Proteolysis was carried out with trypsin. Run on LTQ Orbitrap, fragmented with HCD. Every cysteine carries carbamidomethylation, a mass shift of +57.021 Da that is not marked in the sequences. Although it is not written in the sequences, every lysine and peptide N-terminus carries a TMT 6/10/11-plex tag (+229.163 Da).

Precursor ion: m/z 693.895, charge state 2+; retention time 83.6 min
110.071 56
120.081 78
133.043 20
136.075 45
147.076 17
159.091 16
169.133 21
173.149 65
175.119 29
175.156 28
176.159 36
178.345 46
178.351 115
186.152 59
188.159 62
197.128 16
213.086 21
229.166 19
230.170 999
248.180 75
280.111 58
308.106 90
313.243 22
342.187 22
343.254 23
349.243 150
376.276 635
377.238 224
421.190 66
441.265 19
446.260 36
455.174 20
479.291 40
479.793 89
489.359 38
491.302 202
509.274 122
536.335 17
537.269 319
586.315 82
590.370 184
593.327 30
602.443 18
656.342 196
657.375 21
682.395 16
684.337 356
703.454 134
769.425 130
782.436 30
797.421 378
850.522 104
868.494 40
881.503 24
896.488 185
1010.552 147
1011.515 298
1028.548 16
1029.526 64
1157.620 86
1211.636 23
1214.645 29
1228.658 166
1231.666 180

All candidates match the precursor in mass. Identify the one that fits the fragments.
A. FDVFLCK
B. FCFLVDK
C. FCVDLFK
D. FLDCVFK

Which one? B, FCFLVDK. b and y ions matched: 4 for A, 12 for B, 6 for C and 5 for D.

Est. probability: 99%
Explained peaks: 120.081: immonium F, 133.043: immonium C(cam), 230.170: cleaved tag, 280.111: int(CF-CO), 308.106: int(CF), 349.243: a1, 376.276: y1, 377.238: b1, 421.190: int(CFL), 491.302: y2, 509.274: a2, 537.269: b2, 590.370: y3, 656.342: a3, 684.337: b3, 703.454: y4, 769.425: a4, 797.421: b4, 850.522: y5, 868.494: a5, 896.488: b5, 1010.552: y6, 1011.515: b6